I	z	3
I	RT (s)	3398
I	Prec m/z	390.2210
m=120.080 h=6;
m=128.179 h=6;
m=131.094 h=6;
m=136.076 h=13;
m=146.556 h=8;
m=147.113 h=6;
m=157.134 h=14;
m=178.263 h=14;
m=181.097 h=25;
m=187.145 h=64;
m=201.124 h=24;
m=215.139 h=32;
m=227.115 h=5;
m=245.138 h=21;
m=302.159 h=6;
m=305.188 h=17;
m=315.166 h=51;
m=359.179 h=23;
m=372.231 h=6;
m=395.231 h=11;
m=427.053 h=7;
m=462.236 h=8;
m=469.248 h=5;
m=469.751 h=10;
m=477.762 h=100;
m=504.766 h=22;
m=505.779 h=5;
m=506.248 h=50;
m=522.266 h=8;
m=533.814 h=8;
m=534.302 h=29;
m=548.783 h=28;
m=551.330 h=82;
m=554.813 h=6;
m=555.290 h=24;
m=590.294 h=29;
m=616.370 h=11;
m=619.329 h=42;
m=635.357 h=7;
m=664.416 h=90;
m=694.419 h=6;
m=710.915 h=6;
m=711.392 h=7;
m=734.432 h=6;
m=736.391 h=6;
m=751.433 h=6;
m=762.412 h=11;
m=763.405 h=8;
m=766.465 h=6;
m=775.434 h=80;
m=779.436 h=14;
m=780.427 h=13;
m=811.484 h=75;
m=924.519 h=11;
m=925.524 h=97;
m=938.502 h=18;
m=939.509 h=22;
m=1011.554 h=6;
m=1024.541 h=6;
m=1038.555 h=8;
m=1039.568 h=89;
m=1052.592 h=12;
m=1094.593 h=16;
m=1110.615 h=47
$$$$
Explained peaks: imm. F 120.080, z1 131.094, imm. Y 136.076, y1 147.113, a2 187.145, b2 215.139, z2 245.138, z3 359.179, c3 395.231, y7-NH3++ 469.248, z7++ 469.751, y7++ 477.762, z4 506.248, y4 522.266, b4 534.302, c4 551.330, z5 619.329, y5 635.357, c5 664.416, z6 775.434, c6 811.484, c7-H 924.519, c7 925.524, z7 938.502, z7+H 939.509, c8-H 1038.555, c8 1039.568, z8+H 1052.592
Sequence: TLYRIFNNK [near certain]
Mods: none
Monoisotopic mass: 1167.6400 Da
Share of listed intensity explained: 68%
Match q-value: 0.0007
Species: Homo sapiens

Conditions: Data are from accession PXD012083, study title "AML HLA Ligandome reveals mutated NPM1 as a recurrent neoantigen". Organism: Homo sapiens. Sample details: clinical group: acute myeloid leukemia; extract: HLA-bound peptides (immunoprecipitation). Protease digestion: not performed. Which fragmentation method? EThcD.